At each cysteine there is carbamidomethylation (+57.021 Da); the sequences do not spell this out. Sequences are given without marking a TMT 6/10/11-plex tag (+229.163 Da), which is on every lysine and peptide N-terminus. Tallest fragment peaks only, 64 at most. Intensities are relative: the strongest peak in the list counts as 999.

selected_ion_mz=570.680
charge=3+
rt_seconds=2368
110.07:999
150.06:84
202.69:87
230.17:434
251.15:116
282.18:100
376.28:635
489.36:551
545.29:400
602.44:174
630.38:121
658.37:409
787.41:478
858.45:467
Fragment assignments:
110.07	imm(H)
376.28	y1
489.36	y2
787.41	b6
858.45	b7
230.17	intact tag
658.37	b5
545.29	b4
602.44	y3
630.38	a5
251.15	int IH
Proposed sequence: GSGNLEAIHLIK
Posterior probability: 99%
Modified residues: only the fixed ones
Molecular formula: C71[13C]8H134N18[15N]2O21
Share of listed intensity explained: 95%
Cleavages seen: 7 of 11
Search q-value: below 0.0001
Protein match: T-complex protein 1 subunit beta (cct2, Q6PBW6)
Protein positions: 192-203

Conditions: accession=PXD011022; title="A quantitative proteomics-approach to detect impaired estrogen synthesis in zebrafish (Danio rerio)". The origin of the sample is Danio rerio. The sample: material: testis; time: 21 days exposure. The digest was prepared with trypsin. Measurements were performed with Q Exactive as the instrument.